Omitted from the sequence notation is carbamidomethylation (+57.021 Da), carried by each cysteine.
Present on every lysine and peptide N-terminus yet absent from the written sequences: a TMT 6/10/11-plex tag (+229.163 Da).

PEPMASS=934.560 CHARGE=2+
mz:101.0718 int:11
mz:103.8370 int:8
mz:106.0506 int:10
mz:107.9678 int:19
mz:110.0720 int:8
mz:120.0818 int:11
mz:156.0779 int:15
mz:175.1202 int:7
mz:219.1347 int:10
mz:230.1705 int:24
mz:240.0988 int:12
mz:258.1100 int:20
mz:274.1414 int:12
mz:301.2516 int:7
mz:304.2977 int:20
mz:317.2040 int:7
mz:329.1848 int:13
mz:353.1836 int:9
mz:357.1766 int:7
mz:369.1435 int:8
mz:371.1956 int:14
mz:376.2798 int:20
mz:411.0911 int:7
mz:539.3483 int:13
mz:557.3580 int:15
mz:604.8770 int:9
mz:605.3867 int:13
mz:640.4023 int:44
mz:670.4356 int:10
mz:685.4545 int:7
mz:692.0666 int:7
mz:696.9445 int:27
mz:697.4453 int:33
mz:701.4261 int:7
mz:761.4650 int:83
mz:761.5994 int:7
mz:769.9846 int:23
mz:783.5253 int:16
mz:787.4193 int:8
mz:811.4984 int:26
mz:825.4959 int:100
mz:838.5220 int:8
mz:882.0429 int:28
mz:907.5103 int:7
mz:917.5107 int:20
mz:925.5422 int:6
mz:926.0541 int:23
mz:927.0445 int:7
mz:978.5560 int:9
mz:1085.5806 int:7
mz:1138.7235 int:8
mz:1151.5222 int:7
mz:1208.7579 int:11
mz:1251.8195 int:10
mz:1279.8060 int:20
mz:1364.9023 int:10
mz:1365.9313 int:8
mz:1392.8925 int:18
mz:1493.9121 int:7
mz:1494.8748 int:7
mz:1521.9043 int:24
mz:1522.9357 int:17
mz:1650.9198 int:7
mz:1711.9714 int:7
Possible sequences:
#1 SVLRPELLAAIEQLS (99%)
Modifications: only the fixed ones
Elemental formula: C81[13C]4H147N20[15N]O25
Theoretical neutral mass: 1867.0982 Da
Intensity explained: 56%
Backbone bonds with an ion: 8 of 14
Protein: UBX domain protein 6 (Ubxn6, A0A0G2K012)
Residues: 510-524
Protein's organism: Rattus norvegicus
Precursor neutral mass: 1867.105 Da
Order not fixed by the main ion series: V2-R4, P5-A9
What each peak is:
mz:101.0718 int:11 (Imm-Q)
mz:103.8370 int:8 (unassigned)
mz:106.0506 int:10 (y1)
mz:107.9678 int:19 (unassigned)
mz:110.0720 int:8 (unassigned)
mz:120.0818 int:11 (unassigned)
mz:156.0779 int:15 (unassigned)
mz:175.1202 int:7 (unassigned)
mz:219.1347 int:10 (y2)
mz:230.1705 int:24 (whole tag)
mz:240.0988 int:12 (int EQ-H2O)
mz:258.1100 int:20 (int EQ)
mz:274.1414 int:12 (unassigned)
mz:301.2516 int:7 (unassigned)
mz:304.2977 int:20 (unassigned)
mz:317.2040 int:7 (b1)
mz:329.1848 int:13 (y3-H2O)
mz:353.1836 int:9 (int IEQ-H2O)
mz:357.1766 int:7 (unassigned)
mz:369.1435 int:8 (unassigned)
mz:371.1956 int:14 (int IEQ)
mz:376.2798 int:20 (unassigned)
mz:411.0911 int:7 (unassigned)
mz:539.3483 int:13 (unassigned)
mz:557.3580 int:15 (unassigned)
mz:604.8770 int:9 (b9++)
mz:605.3867 int:13 (unassigned)
mz:640.4023 int:44 (b10++)
mz:670.4356 int:10 (unassigned)
mz:685.4545 int:7 (b4)
mz:692.0666 int:7 (unassigned)
mz:696.9445 int:27 (b11++)
mz:697.4453 int:33 (b11++ M+1)
mz:701.4261 int:7 (unassigned)
mz:761.4650 int:83 (b12++)
mz:761.5994 int:7 (unassigned)
mz:769.9846 int:23 (unassigned)
mz:783.5253 int:16 (unassigned)
mz:787.4193 int:8 (unassigned)
mz:811.4984 int:26 (unassigned)
mz:825.4959 int:100 (b13++)
mz:838.5220 int:8 (unassigned)
mz:882.0429 int:28 (b14++)
mz:907.5103 int:7 (unassigned)
mz:917.5107 int:20 (unassigned)
mz:925.5422 int:6 (p-H2O++)
mz:926.0541 int:23 (p-NH3++)
mz:927.0445 int:7 (unassigned)
mz:978.5560 int:9 (unassigned)
mz:1085.5806 int:7 (unassigned)
mz:1138.7235 int:8 (unassigned)
mz:1151.5222 int:7 (unassigned)
mz:1208.7579 int:11 (b9)
mz:1251.8195 int:10 (unassigned)
mz:1279.8060 int:20 (b10)
mz:1364.9023 int:10 (unassigned)
mz:1365.9313 int:8 (unassigned)
mz:1392.8925 int:18 (b11)
mz:1493.9121 int:7 (unassigned)
mz:1494.8748 int:7 (unassigned)
mz:1521.9043 int:24 (b12)
mz:1522.9357 int:17 (unassigned)
mz:1650.9198 int:7 (unassigned)
mz:1711.9714 int:7 (unassigned)

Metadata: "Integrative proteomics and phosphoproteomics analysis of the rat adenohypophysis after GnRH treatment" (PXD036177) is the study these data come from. The biological source of the sample is Rattus norvegicus. Sample conditions: material: adenohypophysis; multiplexed conditions: negative control and GnRH (gonadorelin) treated. Digested with trypsin. Tandem mass spectra were obtained on Q Exactive HF by means of HCD fragmentation.